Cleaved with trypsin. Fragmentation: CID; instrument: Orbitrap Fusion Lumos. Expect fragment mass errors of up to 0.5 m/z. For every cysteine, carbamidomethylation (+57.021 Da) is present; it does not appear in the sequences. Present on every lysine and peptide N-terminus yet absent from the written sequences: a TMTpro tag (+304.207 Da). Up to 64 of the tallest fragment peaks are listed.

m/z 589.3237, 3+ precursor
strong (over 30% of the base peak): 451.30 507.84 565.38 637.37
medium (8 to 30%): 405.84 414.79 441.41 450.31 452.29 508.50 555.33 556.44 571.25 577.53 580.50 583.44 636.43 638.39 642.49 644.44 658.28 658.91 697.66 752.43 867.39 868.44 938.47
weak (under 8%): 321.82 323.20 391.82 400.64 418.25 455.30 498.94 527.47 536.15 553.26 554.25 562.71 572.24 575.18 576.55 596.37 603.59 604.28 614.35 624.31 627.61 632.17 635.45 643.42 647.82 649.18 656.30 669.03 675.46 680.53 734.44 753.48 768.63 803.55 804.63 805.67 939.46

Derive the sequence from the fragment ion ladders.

The precursor ion at m/z 589.3237 carries charge 3+, so its neutral mass is 1764.949 Da.

Start at 19.018 (water plus a proton) and follow the y series from the C-terminus:
y1 451.30: +432.28 = K(+304.21)
y2 637.37: +186.07 = W
y3 752.43: +115.06 = D
y4 867.39: +114.96 = D
y5 938.47: +71.08 = A
From the end of the y ladder to the whole peptide (MH+): 827.49 = an unread stretch

b-ion series, N-terminus onward, starting at 1.007 (a proton):
b1 418.25: +417.24 = L/I with the terminal +304.21
b2 555.33: +137.08 = H
b3 642.49: +87.16 = S

From b 642.49, y 938.47 and the neutral mass: 186.00 = W

Matched to LHSWADDWK, 1764.944 Da calc. Caveat: nothing in these steps tells L from I.

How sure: 0.99
Assigned peaks: b4-H2O++ (405.84), b4++ (414.79), b1 (418.25), b5-H2O++ (441.41), b5++ or y8+++ (450.31), y1 (451.30), y1 isotope (452.29), b6++ (507.84), b2 (555.33), b7++ (565.38), precursor-H2O+++ (583.44), a3 (614.35), y2 (637.37), y2 isotope (638.39), b3 (642.49), b3 isotope (643.42), b8++ (658.28), y3-H2O (734.44), y3 (752.43), y3 isotope (753.48), y4 (867.39), y4 isotope (868.44), y5 (938.47), y5 isotope (939.46)